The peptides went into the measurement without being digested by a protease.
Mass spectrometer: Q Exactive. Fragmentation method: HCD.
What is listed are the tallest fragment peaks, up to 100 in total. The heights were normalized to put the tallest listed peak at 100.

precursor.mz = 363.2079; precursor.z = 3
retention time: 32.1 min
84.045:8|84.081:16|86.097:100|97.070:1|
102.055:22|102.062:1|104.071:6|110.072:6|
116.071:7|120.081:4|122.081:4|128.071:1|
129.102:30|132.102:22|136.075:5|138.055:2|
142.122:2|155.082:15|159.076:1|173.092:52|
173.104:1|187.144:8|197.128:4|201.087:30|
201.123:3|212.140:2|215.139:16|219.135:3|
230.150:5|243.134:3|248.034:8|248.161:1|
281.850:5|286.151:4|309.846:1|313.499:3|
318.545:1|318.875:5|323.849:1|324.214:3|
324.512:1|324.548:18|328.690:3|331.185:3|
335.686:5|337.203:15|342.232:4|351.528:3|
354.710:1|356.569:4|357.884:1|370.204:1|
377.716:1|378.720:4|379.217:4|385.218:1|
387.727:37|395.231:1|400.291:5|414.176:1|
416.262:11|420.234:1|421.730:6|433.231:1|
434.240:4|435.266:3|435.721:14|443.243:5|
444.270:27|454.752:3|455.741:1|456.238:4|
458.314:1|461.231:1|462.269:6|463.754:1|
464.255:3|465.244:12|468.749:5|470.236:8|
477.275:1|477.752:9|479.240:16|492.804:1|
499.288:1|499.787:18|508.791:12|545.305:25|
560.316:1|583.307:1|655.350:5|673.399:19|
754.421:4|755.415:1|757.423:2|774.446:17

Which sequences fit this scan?
AEITKEQRL
Conf.: 99%
Other contenders: nothing close

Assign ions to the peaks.
84.045 imm. E-H2O, 84.081 imm. K-NH3, 86.097 imm. L/I, 102.055 imm. E, 132.102 y1, 173.092 a2, 187.144 internal-IT-CO, 197.128 internal-IT-H2O, 201.087 b2, 212.140 internal-TK-H2O, 215.139 internal-IT, 230.150 internal-TK, 243.134 internal-EI, 328.690 y5-NH3^2+, 337.203 y5^2+, 378.720 y6-H2O^2+, 379.217 y6-NH3^2+, 387.727 y6^2+, 416.262 y3, 435.266 y7-H2O^2+, 444.270 y7^2+, 499.787 y8-H2O^2+, 508.791 y8^2+, 545.305 y4, 673.399 y5, 757.423 y6-NH3, 774.446 y6

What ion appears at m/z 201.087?
The signal at m/z 201.087 is annotated b2: the first 2 residues (AE), charge 1+.

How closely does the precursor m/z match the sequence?
We calculate m/z 363.2084, so the error is -1.3 ppm.

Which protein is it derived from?
DISP complex protein LRCH3 (LRCH3, Q96II8), residues 340 to 348.

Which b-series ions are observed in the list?
b2.